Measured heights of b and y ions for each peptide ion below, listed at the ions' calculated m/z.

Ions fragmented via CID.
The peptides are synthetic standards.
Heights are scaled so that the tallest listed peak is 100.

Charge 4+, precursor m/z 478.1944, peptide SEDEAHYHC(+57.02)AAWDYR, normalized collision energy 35
(175.119,1%) = y1
(217.082,8%) = b2
(227.108,1%) = y3++
(320.148,5%) = y4++
(332.109,2%) = b3
(335.127,1%) = b6++
(338.182,39%) = y2
(355.666,4%) = y5++
(360.156,1%) = y8+++
(377.138,5%) = b9+++
(400.817,21%) = b10+++
(414.510,1%) = y9+++
(416.659,1%) = b7++
(424.496,22%) = b11+++
(453.209,13%) = y3
(460.196,8%) = y10+++
(461.151,4%) = b4
(471.200,4%) = y7++
(483.875,1%) = y11+++
(485.188,1%) = b8++
(486.523,3%) = b12+++
(524.865,42%) = b13+++
(526.890,3%) = y12+++
(532.189,1%) = b5
(539.730,2%) = y8++
(565.232,100%) = y13+++
(579.220,1%) = b14+++
(600.722,8%) = b10++
(608.246,9%) = y14+++
(621.261,7%) = y9++
(636.241,22%) = b11++
(639.289,19%) = y4
(669.247,1%) = b6
(689.791,1%) = y10++
(710.326,8%) = y5
(725.309,1%) = y11++
(729.281,2%) = b12++
(781.363,1%) = y6
(786.794,1%) = b13++
(832.311,1%) = b7
(847.344,1%) = y13++
(868.326,1%) = b14++
(941.393,1%) = y7
(969.370,1%) = b8
(1241.516,1%) = y9

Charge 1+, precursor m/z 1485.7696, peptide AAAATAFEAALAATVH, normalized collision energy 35
(457.241,1%) = b6
(498.267,5%) = y5
(604.309,2%) = b7
(611.351,17%) = y6
(682.388,9%) = y7
(733.352,21%) = b8
(753.425,12%) = y8
(804.389,34%) = b9
(875.426,65%) = b10
(882.468,10%) = y9
(988.510,100%) = b11
(1029.536,13%) = y10
(1059.547,100%) = b12
(1100.573,13%) = y11
(1130.584,46%) = b13
(1231.632,12%) = b14
(1272.658,7%) = y13
(1330.700,7%) = b15
(1343.695,6%) = y14

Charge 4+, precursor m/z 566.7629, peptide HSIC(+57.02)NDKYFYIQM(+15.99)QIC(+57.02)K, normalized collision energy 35
(225.098,1%) = b2
(249.610,1%) = b4++
(306.632,1%) = b5++
(307.143,12%) = y2
(338.182,2%) = b3
(340.152,2%) = b8+++
(348.164,6%) = y5++
(364.145,1%) = b6++
(389.175,1%) = b9+++
(412.194,12%) = y6++
(420.228,8%) = y3
(428.193,1%) = b7++
(443.529,3%) = b10+++
(468.736,8%) = y7++
(481.224,20%) = b11+++
(498.213,6%) = b4
(509.724,4%) = b8++
(513.256,1%) = y11+++
(523.910,8%) = b12+++
(548.286,30%) = y4
(550.267,8%) = y8++
(551.599,11%) = y12+++
(572.922,6%) = b13+++
(583.258,15%) = b9++
(589.613,1%) = y13+++
(612.256,2%) = b5
(615.608,10%) = b14+++
(623.802,1%) = y9++
(642.956,2%) = y14+++
(664.790,100%) = b10++
(680.651,3%) = y15+++
(695.321,30%) = y5
(705.333,2%) = y10++
(709.662,1%) = y16+++
(721.332,48%) = b11++
(727.283,5%) = b6
(769.381,1%) = y11++
(785.361,17%) = b12++
(823.380,23%) = y6
(855.378,1%) = b7
(858.879,4%) = b13++
(922.908,12%) = b14++
(936.464,1%) = y7
(979.450,10%) = b15++
(1018.441,1%) = b8
(1020.473,1%) = y15++
(1059.466,1%) = b16++
(1099.527,1%) = y8

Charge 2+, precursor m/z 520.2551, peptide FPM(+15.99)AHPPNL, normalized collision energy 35
(245.128,5%) = b2
(246.145,1%) = y2
(289.158,1%) = y5++
(300.634,1%) = b5++
(324.677,1%) = y6++
(343.198,5%) = y3
(349.160,1%) = b6++
(392.164,1%) = b3
(397.686,1%) = b7++
(398.195,3%) = y7++
(440.250,100%) = y4
(446.721,75%) = y8++
(454.708,19%) = b8++
(463.201,2%) = b4
(577.309,3%) = y5
(600.260,61%) = b5
(648.346,5%) = y6
(697.313,3%) = b6
(794.365,1%) = b7
(795.382,14%) = y7
(892.435,3%) = y8
(908.408,2%) = b8

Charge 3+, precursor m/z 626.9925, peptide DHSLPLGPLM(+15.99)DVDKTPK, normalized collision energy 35
(227.108,1%) = b4++
(237.158,3%) = y4++
(244.166,4%) = y2
(253.093,20%) = b2
(275.635,1%) = b5++
(332.177,1%) = b6++
(340.125,6%) = b3
(344.205,1%) = y6++
(345.213,3%) = y3
(401.719,1%) = y7++
(409.214,2%) = b8++
(453.209,6%) = b4
(465.756,1%) = b9++
(473.308,14%) = y4
(475.237,2%) = y8++
(531.779,1%) = y9++
(539.273,2%) = b10++
(550.262,1%) = b5
(580.305,5%) = y10++
(596.787,2%) = b11++
(608.816,21%) = y11++
(646.321,1%) = b12++
(663.346,4%) = b6
(665.358,2%) = y12++
(687.404,2%) = y6
(703.835,7%) = b13++
(713.884,78%) = y13++
(720.367,7%) = b7
(767.882,1%) = b14++
(770.426,43%) = y14++
(802.430,4%) = y7
(813.942,100%) = y15++
(817.420,1%) = b8
(818.406,7%) = b15++
(866.932,1%) = b16++
(882.472,1%) = y16++
(930.504,2%) = b9
(949.466,4%) = y8
(1062.550,1%) = y9
(1077.540,1%) = b10
(1159.603,1%) = y10
(1192.567,1%) = b11
(1216.624,1%) = y11
(1291.635,1%) = b12
(1329.708,1%) = y12
(1406.662,1%) = b13
(1426.761,1%) = y13
(1534.757,1%) = b14

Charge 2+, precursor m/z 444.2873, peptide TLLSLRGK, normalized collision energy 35
(147.113,1%) = y1
(204.134,1%) = y2
(215.139,36%) = b2
(237.163,1%) = y4++
(280.679,1%) = y5++
(328.223,9%) = b3
(337.221,37%) = y6++
(360.235,4%) = y3
(371.235,1%) = b7++
(393.763,10%) = y7++
(415.255,2%) = b4
(473.319,10%) = y4
(528.339,1%) = b5
(560.352,57%) = y5
(673.436,100%) = y6
(684.440,3%) = b6
(741.462,2%) = b7
(786.520,1%) = y7

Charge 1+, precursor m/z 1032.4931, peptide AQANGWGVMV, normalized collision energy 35
(385.183,1%) = b4
(405.217,1%) = y4
(442.204,3%) = b5
(591.296,11%) = y5
(628.284,34%) = b6
(648.317,12%) = y6
(685.305,11%) = b7
(762.360,19%) = y7
(784.374,95%) = b8
(833.397,28%) = y8
(915.414,100%) = b9
(961.456,4%) = y9

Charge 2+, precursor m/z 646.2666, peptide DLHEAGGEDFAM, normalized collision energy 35
(221.095,7%) = y2
(229.118,2%) = b2
(312.143,1%) = b6++
(366.177,2%) = b3
(368.164,2%) = y3
(405.175,1%) = b8++
(462.688,2%) = b9++
(483.191,3%) = y4
(495.220,2%) = b4
(532.211,3%) = y10++
(536.223,19%) = b10++
(566.257,7%) = b5
(571.741,100%) = b11++
(588.753,10%) = y11++
(612.233,3%) = y5
(623.278,5%) = b6
(669.255,2%) = y6
(680.300,2%) = b7
(726.276,6%) = y7
(797.313,2%) = y8
(809.342,10%) = b8
(924.369,8%) = b9
(926.356,1%) = y9
(1063.415,2%) = y10
(1071.438,27%) = b10
(1142.475,26%) = b11

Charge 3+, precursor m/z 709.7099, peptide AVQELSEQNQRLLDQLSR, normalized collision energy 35
(262.151,2%) = y2
(299.171,7%) = b3
(366.206,1%) = y6++
(375.235,4%) = y3
(428.214,12%) = b4
(500.799,9%) = y8++
(503.294,11%) = y4
(541.298,24%) = b5
(564.828,7%) = y9++
(618.321,29%) = y5
(621.849,17%) = y10++
(628.330,15%) = b6
(642.321,23%) = b11++
(698.863,23%) = b12++
(731.405,11%) = y6
(750.400,15%) = y12++
(755.405,20%) = b13++
(757.373,4%) = b7
(793.916,100%) = y13++
(812.918,4%) = b14++
(844.489,7%) = y7
(850.458,47%) = y14++
(876.947,4%) = b15++
(885.431,4%) = b8
(914.979,55%) = y15++
(933.489,10%) = b16++
(977.005,5%) = b17++
(979.008,47%) = y16++
(999.474,2%) = b9
(1000.590,2%) = y8
(1028.543,2%) = y17++
(1127.533,3%) = b10
(1128.648,2%) = y9
(1283.634,1%) = b11
(1396.718,1%) = b12

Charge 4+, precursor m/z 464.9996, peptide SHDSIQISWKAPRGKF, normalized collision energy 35
(166.086,5%) = y1
(169.773,1%) = y4+++
(176.105,1%) = y3++
(202.124,1%) = y5+++
(225.098,21%) = b2
(225.803,3%) = y6+++
(254.156,1%) = y4++
(268.501,1%) = y7+++
(270.624,2%) = b5++
(294.181,1%) = y2
(330.527,3%) = y8+++
(334.654,7%) = b6++
(338.200,8%) = y6++
(340.125,4%) = b3
(351.203,1%) = y3
(359.538,18%) = y9+++
(391.196,7%) = b7++
(394.868,2%) = b10+++
(397.233,14%) = y10+++
(402.248,19%) = y7++
(418.547,1%) = b11+++
(427.157,11%) = b4
(434.712,37%) = b8++
(439.919,8%) = y11+++
(450.898,3%) = b12+++
(477.614,4%) = y12+++
(495.288,26%) = y8++
(502.932,2%) = b13+++
(506.624,16%) = y13+++
(521.939,20%) = b14+++
(538.804,86%) = y9++
(540.241,31%) = b5
(544.967,100%) = y14+++
(564.637,31%) = b15+++
(590.653,4%) = y15+++
(591.799,2%) = b10++
(595.346,66%) = y10++
(604.357,11%) = y5
(627.317,1%) = b11++
(659.375,29%) = y11++
(668.300,34%) = b6
(675.394,15%) = y6
(715.917,4%) = y12++
(759.433,1%) = y13++
(781.384,5%) = b7
(782.405,1%) = b14++
(803.489,4%) = y7
(868.416,1%) = b8
(989.568,1%) = y8
(1054.495,1%) = b9
(1076.600,1%) = y9
(1189.684,1%) = y10

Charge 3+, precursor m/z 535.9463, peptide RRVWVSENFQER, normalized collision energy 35
(157.108,2%) = b2++
(175.119,24%) = y1
(206.643,1%) = b3++
(290.148,1%) = y4++
(299.682,7%) = b4++
(304.162,8%) = y2
(313.210,1%) = b2
(347.169,1%) = y5++
(349.216,10%) = b5++
(392.732,12%) = b6++
(412.278,2%) = b3
(432.220,15%) = y3
(455.207,2%) = y7++
(457.254,32%) = b7++
(504.741,8%) = y8++
(514.275,35%) = b8++
(579.289,25%) = y4
(587.809,9%) = b9++
(597.781,6%) = y9++
(598.357,6%) = b4
(651.839,55%) = b10++
(693.331,40%) = y5
(697.426,2%) = b5
(716.360,100%) = b11++
(725.365,25%) = y11++
(784.458,1%) = b6
(822.374,14%) = y6
(909.406,20%) = y7
(913.500,1%) = b7
(1008.474,5%) = y8
(1027.543,1%) = b8
(1194.554,2%) = y9
(1293.622,3%) = y10

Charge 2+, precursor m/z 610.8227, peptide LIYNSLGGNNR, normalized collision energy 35
(175.119,1%) = y1
(227.175,16%) = b2
(289.162,4%) = y2
(359.186,1%) = y7++
(390.239,8%) = b3
(403.205,6%) = y3
(416.207,1%) = y8++
(460.226,28%) = y4
(497.739,75%) = y9++
(504.282,9%) = b4
(517.248,100%) = y5
(554.281,4%) = y10++
(591.314,18%) = b5
(630.332,33%) = y6
(704.398,28%) = b6
(717.364,32%) = y7
(761.419,5%) = b7
(818.441,1%) = b8
(831.407,34%) = y8
(932.484,3%) = b9
(994.470,79%) = y9
(1046.526,2%) = b10
(1107.554,1%) = y10

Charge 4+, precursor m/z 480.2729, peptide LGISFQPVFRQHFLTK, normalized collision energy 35
(147.113,1%) = y1
(171.113,4%) = b2
(181.126,1%) = y3++
(248.160,1%) = y2
(254.660,1%) = y4++
(258.482,1%) = y6+++
(284.197,4%) = b3
(323.190,1%) = y5++
(361.245,1%) = y3
(371.229,3%) = b4
(387.219,3%) = y6++
(392.561,1%) = y9+++
(424.912,16%) = y10+++
(465.269,1%) = y7++
(470.926,2%) = b12+++
(508.313,1%) = y4
(516.621,17%) = y12+++
(518.297,5%) = b5
(538.804,4%) = y8++
(545.632,90%) = y13+++
(573.327,1%) = b10++
(588.338,2%) = y9++
(591.326,2%) = b15+++
(602.333,52%) = y15+++
(636.864,100%) = y10++
(637.356,100%) = b11++
(645.372,1%) = y5
(646.356,2%) = b6
(700.893,12%) = y11++
(705.886,1%) = b12++
(743.409,1%) = b7
(773.430,1%) = y6
(774.428,9%) = y12++
(779.420,1%) = b13++
(817.944,23%) = y13++
(835.962,1%) = b14++
(842.477,1%) = b8
(874.486,1%) = y14++
(1145.647,1%) = b10
(1273.705,1%) = b11